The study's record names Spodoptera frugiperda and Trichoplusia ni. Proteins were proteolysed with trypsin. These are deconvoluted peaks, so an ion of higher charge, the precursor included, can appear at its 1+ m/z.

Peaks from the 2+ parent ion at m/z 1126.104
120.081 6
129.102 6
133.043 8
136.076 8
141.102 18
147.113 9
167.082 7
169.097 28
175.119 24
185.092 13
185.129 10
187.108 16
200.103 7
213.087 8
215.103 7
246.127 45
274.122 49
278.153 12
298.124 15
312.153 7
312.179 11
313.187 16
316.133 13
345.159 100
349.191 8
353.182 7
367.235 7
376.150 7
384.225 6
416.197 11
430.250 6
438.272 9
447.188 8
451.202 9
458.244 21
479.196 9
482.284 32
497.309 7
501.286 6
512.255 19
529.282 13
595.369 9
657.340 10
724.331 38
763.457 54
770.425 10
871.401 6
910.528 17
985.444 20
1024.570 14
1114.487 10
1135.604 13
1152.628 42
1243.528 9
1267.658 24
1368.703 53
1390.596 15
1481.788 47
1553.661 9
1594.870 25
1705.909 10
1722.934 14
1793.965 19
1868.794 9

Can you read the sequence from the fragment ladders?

The uncharged mass of the precursor at m/z 1126.104 (2+) is 2250.193 Da.

We read the y series from the C-terminus, starting from water plus a proton (19.018):
y1 175.119: +156.101 = R
y2 312.179: +137.060 = H
y4 482.284: +170.105 = perhaps A + V, or G + L/I (order unknown)
y5 595.369: +113.085 = L/I
y7 763.457: +168.088 = perhaps A + P (order unknown)
y8 910.528: +147.071 = F
y9 1024.570: +114.042 = N
y10 1152.628: +128.058 = Q
y11 1267.658: +115.030 = D
y12 1368.703: +101.045 = T
y13 1481.788: +113.085 = L/I
y14 1594.870: +113.082 = L/I
y15 1722.934: +128.064 = Q
y16 1793.965: +71.031 = A
Step from the last y ion to MH+: 457.24 = an open gap

b ladder, starting at 1.007 for a proton, read from the N-terminus:
b2 274.122: +273.115 = perhaps C(+57.02) + L/I, or S + W (order unknown)
b3 345.159: +71.037 = A
b4 458.244: +113.085 = L/I
b5 529.282: +71.038 = A
b6 657.340: +128.058 = Q
b7 770.425: +113.085 = L/I

That gives [gap 273.115]ALAQLLTDQNF[gap 168.088]L[gap 170.105]HR; these steps do not settle the rest. L = Leu or Ile.

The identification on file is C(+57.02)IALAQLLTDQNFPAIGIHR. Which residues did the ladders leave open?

Gap 273.115 -> C(+57.02)I (273.115)
Gap 168.088 -> PA (168.090)
Gap 170.105 -> GI (170.106)
Whole peptide: calculated 2250.194 Da, measured 2250.193.

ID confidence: high, 99%
Explained peaks:
ion	m/z
y1	175.119
y2	312.179
y4	482.284
y5	595.369
y7	763.457
y8	910.528
y9	1024.570
y10	1152.628
y11	1267.658
y12	1368.703
y13	1481.788
y14	1594.870
y15	1722.934
y16	1793.965
b2	274.122
b3	345.159
b4	458.244
b5	529.282
b6	657.340
b7	770.425
y10-NH3	1135.604
y15-NH3	1705.909
a1	133.043
a2	246.127
a4	430.250
a5	501.286
internal-PA-CO	141.102
internal-PA	169.097
internal-IA	185.129
internal-AQ	200.103
internal-LAQ	313.187
internal-ALAQ	384.225
imm. F	120.081